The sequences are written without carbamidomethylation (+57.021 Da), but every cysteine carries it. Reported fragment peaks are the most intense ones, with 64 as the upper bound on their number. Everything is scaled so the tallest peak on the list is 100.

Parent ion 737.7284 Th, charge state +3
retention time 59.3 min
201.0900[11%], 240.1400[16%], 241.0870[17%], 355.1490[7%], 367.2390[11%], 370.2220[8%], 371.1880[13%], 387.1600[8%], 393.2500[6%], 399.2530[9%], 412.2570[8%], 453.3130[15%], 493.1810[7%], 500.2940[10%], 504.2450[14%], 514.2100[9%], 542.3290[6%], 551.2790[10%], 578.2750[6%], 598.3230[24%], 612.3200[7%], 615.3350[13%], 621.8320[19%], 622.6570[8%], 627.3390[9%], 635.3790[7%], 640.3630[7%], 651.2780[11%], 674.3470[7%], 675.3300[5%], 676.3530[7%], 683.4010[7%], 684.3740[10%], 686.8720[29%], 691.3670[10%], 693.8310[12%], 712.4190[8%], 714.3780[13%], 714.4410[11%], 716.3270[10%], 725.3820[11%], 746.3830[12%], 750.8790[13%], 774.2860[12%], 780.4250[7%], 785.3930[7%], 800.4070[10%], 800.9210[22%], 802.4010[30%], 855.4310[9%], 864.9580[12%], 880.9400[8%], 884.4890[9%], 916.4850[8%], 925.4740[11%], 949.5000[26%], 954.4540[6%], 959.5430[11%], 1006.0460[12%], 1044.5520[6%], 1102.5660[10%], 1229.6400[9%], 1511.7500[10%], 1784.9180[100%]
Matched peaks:
b2 201.0900
LLGQ internal 412.2570
y4 504.2450
y11 2+ 551.2790
y12 2+ 615.3350
y6 674.3470
b15-NH3 2+ 725.3820
y15 2+ 750.8790
y8-NH3 785.3930
y16 2+ 800.4070
y8 802.4010
y17-H2O 2+ 855.4310
y19 2+ 949.5000
y20 2+ 1006.0460
y10 1044.5520
y12 1229.6400
y18 1784.9180
Likeliest peptide: AELLGQVEAAKGELGAGLEEAR - 0.99
Modifications: none
Precursor mass error: +4.1 ppm
Backbone bonds with an ion: 11 of 21
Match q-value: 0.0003

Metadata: Protein cleavage by trypsin. The instrument was Q Exactive.